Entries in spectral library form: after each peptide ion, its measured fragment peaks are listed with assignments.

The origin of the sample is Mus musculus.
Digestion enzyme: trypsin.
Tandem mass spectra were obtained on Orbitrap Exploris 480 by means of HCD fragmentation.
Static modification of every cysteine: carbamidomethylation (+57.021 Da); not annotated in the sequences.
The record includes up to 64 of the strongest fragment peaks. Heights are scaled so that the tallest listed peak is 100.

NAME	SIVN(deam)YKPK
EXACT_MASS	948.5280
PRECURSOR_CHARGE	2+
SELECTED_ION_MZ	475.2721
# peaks
MZ:110.071; rel_int:25,
MZ:129.102; rel_int:40; annotation:y1-H2O,
MZ:130.087; rel_int:4; annotation:y1-NH3,
MZ:133.043; rel_int:5,
MZ:136.076; rel_int:9; annotation:imm(Y),
MZ:143.081; rel_int:6,
MZ:147.113; rel_int:9; annotation:y1,
MZ:173.129; rel_int:100; annotation:a2,
MZ:175.119; rel_int:6,
MZ:185.165; rel_int:6,
MZ:187.072; rel_int:11,
MZ:191.085; rel_int:6,
MZ:199.181; rel_int:25,
MZ:201.124; rel_int:28; annotation:b2,
MZ:204.080; rel_int:5,
MZ:204.134; rel_int:6,
MZ:215.049; rel_int:4,
MZ:223.156; rel_int:15,
MZ:226.155; rel_int:4; annotation:y2-H2O,
MZ:227.177; rel_int:7,
MZ:232.075; rel_int:8,
MZ:244.166; rel_int:28; annotation:y2,
MZ:246.156; rel_int:17,
MZ:251.151; rel_int:14,
MZ:256.093; rel_int:7,
MZ:274.104; rel_int:4,
MZ:292.166; rel_int:9,
MZ:292.661; rel_int:4,
MZ:298.141; rel_int:4,
MZ:315.165; rel_int:4,
MZ:332.200; rel_int:7,
MZ:341.183; rel_int:9,
MZ:366.715; rel_int:5,
MZ:369.699; rel_int:15,
MZ:375.214; rel_int:5; annotation:y6++,
MZ:438.245; rel_int:8,
MZ:465.747; rel_int:4,
MZ:490.240; rel_int:5,
MZ:491.244; rel_int:7,
MZ:492.224; rel_int:16,
MZ:535.325; rel_int:14; annotation:y4,
MZ:551.332; rel_int:8,
MZ:563.261; rel_int:46,
MZ:598.772; rel_int:4,
MZ:599.285; rel_int:11,
MZ:603.326; rel_int:6,
MZ:604.330; rel_int:9,
MZ:618.313; rel_int:4,
MZ:641.337; rel_int:5,
MZ:650.352; rel_int:22; annotation:y5,
MZ:676.344; rel_int:24,
MZ:698.358; rel_int:25,
MZ:703.352; rel_int:5,
MZ:722.322; rel_int:4,
MZ:731.401; rel_int:10,
MZ:736.410; rel_int:5,
MZ:738.393; rel_int:9,
MZ:749.421; rel_int:52; annotation:y6,
MZ:763.377; rel_int:14,
MZ:793.432; rel_int:5,
MZ:811.442; rel_int:12,
MZ:850.455; rel_int:10,
MZ:878.402; rel_int:11,
MZ:965.481; rel_int:14
Match confidence: 99%